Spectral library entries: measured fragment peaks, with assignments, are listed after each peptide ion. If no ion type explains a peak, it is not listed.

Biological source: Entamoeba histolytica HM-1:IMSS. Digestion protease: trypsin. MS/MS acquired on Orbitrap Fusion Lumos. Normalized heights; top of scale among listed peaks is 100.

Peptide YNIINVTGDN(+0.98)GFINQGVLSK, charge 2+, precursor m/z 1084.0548
• "200.140","4" (int. NI-CO)
• "228.134","12" (int. NI)
• "234.145","11" (y2)
• "250.119","4" (a2)
• "261.087","6" (b2-NH3)
• "278.113","100" (b2)
• "327.203","5" (int. INV)
• "341.218","9" (int. NII)
• "347.229","12" (y3)
• "391.198","46" (b3)
• "503.319","12" (y5)
• "504.281","4" (b4)
• "601.300","6" (b5-NH3)
• "614.351","4" (y6-NH3)
• "618.324","4" (b5)
• "631.378","8" (y6)
• "700.366","4" (b6-NH3)
• "717.393","9" (b6)
• "745.419","21" (y7)
• "858.505","8" (y8)
• "1005.573","4" (y9)
• "1062.594","22" (y10)
• "1177.622","14" (y11)
• "1292.649","5" (y12)
• "1332.654","4" (y13-NH3)
• "1349.668","21" (y13)
• "1432.705","4" (y14-H2O)
• "1433.701","5" (y14-NH3)
• "1450.717","37" (y14)
• "1549.786","10" (y15)
• "1663.829","19" (y16)
• "1776.906","5" (y17)
Match confidence: almost certain

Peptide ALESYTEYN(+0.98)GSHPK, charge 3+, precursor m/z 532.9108
• "157.133","100" (a2)
• "185.128","37" (b2)
• "199.072","9" (int. ES-H2O)
• "203.103","7" (int. TE-CO)
• "217.082","7" (int. ES)
• "223.108","17" (int. SY-CO)
• "231.098","10" (int. TE)
• "244.166","26" (y2)
• "251.102","8" (int. SY)
• "397.147","12" (int. N(+0.98)GSH)
• "402.189","7" (y7++)
• "525.278","20" (y5)
• "640.305","67" (y6)
• "803.367","46" (y7)
• "914.398","7" (y8-H2O)
• "932.409","20" (y8)
• "1033.458","23" (y9)
Match confidence: almost certain